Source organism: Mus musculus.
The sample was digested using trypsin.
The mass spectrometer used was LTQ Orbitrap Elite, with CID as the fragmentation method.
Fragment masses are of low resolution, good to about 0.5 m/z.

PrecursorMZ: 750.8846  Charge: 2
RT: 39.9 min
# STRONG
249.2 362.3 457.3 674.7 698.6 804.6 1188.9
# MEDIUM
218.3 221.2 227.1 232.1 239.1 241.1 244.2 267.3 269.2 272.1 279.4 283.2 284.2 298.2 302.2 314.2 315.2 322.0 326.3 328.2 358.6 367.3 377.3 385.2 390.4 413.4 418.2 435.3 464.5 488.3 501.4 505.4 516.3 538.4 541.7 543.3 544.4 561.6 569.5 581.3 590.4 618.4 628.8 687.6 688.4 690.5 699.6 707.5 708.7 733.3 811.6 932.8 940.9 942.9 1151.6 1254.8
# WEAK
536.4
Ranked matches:
1. LAEAALELEEQER	0.85
Formula: C63H105N17O25 | Calculated mass: 1499.7468 Da | Neutral mass: 1499.755 Da
Peaks accounted for: 314.2 (b3), 367.3 (b4-H2O), 385.2 (b4), 543.3 (y4-H2O), 544.4 (y4-NH3), 561.6 (y4), 569.5 (b6), 690.5 (y5), 698.6 (b7), 699.6 (b7 isotope), 811.6 (b8), 932.8 (y7)